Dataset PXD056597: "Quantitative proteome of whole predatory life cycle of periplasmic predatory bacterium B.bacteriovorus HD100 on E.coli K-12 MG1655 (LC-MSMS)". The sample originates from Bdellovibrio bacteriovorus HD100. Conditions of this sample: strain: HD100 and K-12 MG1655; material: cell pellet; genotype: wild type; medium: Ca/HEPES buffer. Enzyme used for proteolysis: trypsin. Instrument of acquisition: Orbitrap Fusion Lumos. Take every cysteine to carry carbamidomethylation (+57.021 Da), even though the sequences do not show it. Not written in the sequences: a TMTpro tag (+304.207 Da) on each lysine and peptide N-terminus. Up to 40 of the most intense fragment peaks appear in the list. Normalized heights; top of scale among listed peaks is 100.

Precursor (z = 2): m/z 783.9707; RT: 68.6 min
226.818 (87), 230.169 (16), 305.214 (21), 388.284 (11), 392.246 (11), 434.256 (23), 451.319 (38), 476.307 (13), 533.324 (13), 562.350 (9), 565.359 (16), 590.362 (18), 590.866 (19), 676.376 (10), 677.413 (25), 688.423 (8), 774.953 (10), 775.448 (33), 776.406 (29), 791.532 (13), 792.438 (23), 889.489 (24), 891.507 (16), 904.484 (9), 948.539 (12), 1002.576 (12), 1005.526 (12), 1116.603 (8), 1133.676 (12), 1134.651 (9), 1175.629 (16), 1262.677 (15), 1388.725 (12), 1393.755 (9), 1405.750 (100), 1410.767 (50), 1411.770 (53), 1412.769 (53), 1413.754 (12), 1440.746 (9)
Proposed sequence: EVQDLLNK (firm, 99%)
PTMs: only the fixed ones; Calculated mass: 1565.9274 Da; Matched intensity: 28%; Organism: Bdellovibrio bacteriovorus; Observed mass: 1565.927 Da; Residues whose order the peaks leave open: Q3-D4
Interpreted peaks:
tag ion	305.214
b1	434.256
y1	451.319
b2	533.324
y2	565.359
parent-H2O 2+	774.953
parent-NH3 2+	775.448
b4	776.406
y4	791.532
b5	889.489
b6	1002.576
b7	1116.603
y7	1133.676
Looks chimeric with: SGLTEVGPTVFR [z=2] - b3 562.350, y6 676.376, b5 792.438, b6 891.507, y8 904.484, y9 1005.526, y11 1175.629